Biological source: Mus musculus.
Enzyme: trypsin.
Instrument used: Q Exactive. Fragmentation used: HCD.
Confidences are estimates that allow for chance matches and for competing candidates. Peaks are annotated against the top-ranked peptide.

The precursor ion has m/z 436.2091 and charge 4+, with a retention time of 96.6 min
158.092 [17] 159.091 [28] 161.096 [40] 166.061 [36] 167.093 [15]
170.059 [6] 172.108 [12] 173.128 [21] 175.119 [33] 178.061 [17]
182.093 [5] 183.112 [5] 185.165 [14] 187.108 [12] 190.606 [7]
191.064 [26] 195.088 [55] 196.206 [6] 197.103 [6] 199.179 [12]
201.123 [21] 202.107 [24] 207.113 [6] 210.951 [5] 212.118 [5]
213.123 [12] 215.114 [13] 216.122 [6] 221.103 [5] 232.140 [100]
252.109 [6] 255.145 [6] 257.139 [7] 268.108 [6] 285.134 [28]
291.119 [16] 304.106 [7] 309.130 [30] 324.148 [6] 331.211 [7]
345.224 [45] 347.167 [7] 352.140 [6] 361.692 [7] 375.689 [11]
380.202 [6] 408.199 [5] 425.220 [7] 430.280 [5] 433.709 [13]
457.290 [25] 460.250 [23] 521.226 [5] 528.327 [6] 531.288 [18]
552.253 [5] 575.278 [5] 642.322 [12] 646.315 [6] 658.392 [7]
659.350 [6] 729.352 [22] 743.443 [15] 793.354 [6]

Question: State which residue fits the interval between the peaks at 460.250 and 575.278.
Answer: Observed 115.028, residue mass 115.027, matched to aspartate (D).

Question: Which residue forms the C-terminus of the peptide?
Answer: That is arginine (R).

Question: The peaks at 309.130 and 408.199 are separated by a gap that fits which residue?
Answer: Delta = 99.069; match: valine (V) (residue mass 99.068).

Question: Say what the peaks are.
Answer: y1 (175.119); y2 (232.140); y3 (345.224); y4 (460.250); y5 (575.278); y6 (646.315); y7 (793.354); b2 (195.088); b3 (309.130); b4 (408.199); b6 (552.253); y1-NH3 (158.092); y2-NH3 (215.114); y7-CH4SO (729.352); b3-H2O (291.119); a2 (167.093); a4 (380.202)

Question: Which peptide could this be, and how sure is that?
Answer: GHNVGSLFHM[+15.9949]ADDLGR
Certainty: confident
Also possible: none close

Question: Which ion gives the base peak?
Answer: The annotation at m/z 232.140 is y2, which stands for the last 2 residues (GR), charge 1+.

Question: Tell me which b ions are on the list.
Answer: b2, b3, b4 and b6.

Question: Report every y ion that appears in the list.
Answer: y1, y2, y3, y4, y5, y6 and y7.

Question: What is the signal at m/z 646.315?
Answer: The peak at m/z 646.315 is y6: the last 6 residues (ADDLGR), charge 1+.